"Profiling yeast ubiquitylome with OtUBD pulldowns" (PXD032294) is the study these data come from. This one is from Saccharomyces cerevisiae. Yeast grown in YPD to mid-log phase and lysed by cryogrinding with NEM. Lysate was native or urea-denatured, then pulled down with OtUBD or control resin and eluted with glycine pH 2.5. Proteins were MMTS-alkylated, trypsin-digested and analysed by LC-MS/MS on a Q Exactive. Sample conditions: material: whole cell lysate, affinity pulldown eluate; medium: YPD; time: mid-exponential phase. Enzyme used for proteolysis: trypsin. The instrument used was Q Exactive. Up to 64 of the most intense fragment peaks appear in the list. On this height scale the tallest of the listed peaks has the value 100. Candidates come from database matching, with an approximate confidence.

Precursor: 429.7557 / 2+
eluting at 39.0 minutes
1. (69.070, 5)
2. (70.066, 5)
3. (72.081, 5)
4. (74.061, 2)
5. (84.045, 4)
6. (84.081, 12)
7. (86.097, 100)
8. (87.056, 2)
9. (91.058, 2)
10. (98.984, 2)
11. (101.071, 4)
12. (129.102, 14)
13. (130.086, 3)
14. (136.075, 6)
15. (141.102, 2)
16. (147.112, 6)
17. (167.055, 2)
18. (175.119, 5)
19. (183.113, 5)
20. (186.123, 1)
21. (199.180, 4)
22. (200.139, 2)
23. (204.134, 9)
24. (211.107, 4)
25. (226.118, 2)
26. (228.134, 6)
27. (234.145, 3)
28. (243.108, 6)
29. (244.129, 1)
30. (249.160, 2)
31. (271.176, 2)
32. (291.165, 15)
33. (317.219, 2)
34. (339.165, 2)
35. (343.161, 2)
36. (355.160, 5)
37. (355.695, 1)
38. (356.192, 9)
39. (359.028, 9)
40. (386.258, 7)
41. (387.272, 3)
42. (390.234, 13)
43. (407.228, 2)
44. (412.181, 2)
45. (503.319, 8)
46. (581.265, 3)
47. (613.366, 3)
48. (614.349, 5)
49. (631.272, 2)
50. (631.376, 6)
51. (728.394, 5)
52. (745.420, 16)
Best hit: INQLVGSK
Match confidence: almost certain, 99%
Modified residues: none | Theoretical neutral mass: 857.4971 Da | Precursor error: -0.3 ppm | Backbone bonds with an ion: 7 of 7 | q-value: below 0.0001 | Source protein: Inorganic phosphate transporter PHO86 (PHO86, P46956) | Residues: 149-156 | Taxon: Saccharomyces cerevisiae | Precursor neutral mass: 857.497 Da | Order taken from the database: none
Peak annotations: 86.097 [Imm-L/I]; 745.420 [y7+]; 291.165 [y3+]; 129.102 [y1-H2O+]; 390.234 [y4+]; 84.081 [Imm-K-NH3]; 356.192 [b3+]; 503.319 [y5+]; 631.376 [y6+]; 243.108 [int NQ]; 228.134 [b2+]; 147.112 [y1+]; 614.349 [y6-NH3+]; 728.394 [y7-NH3+]; 72.081 [Imm-V]; 101.071 [Imm-Q]; 211.107 [b2-NH3+]; 84.045 [Imm-Q-NH3]; 234.145 [y2+]; 130.086 [y1-NH3+]; 613.366 [y6-H2O+]; 339.165 [b3-NH3+]; 200.139 [a2+]; 87.056 [Imm-N]; 226.118 [int VGS-H2O]; 244.129 [int VGS]